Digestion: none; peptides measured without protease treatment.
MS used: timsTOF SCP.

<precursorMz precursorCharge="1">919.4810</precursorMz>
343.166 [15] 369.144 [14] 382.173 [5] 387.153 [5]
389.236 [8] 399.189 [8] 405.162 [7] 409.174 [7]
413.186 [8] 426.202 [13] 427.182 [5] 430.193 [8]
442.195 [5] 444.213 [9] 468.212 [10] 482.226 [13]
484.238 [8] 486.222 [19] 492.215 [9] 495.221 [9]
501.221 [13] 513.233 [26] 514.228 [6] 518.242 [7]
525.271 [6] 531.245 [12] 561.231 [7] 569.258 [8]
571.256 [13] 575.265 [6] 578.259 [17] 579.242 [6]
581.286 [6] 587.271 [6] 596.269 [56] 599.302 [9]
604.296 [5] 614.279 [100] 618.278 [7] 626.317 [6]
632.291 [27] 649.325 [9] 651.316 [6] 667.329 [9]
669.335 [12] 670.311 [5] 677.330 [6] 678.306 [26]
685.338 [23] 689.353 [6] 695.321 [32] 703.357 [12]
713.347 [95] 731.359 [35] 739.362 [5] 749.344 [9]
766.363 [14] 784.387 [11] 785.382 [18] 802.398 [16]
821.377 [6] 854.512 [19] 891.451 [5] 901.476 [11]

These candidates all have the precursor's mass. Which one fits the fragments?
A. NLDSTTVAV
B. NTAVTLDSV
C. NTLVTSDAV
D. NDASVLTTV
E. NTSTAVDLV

A, that is, NLDSTTVAV. Compare the matched b and y ions: 7 for A, 1 for B, 3 for C, 1 for D and 1 for E.

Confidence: 99%
Peak labels:
b3	343.17
y4	389.24
int DSTT	405.16
b4	430.19
b5-H2O	513.23
b5-NH3	514.23
b5	531.25
a6	604.30
b6-H2O	614.28
b6	632.29
a7	703.36
b7-H2O	713.35
b7	731.36
b8-H2O	784.39
b8-NH3	785.38
b8	802.40
precursor-H2O	901.48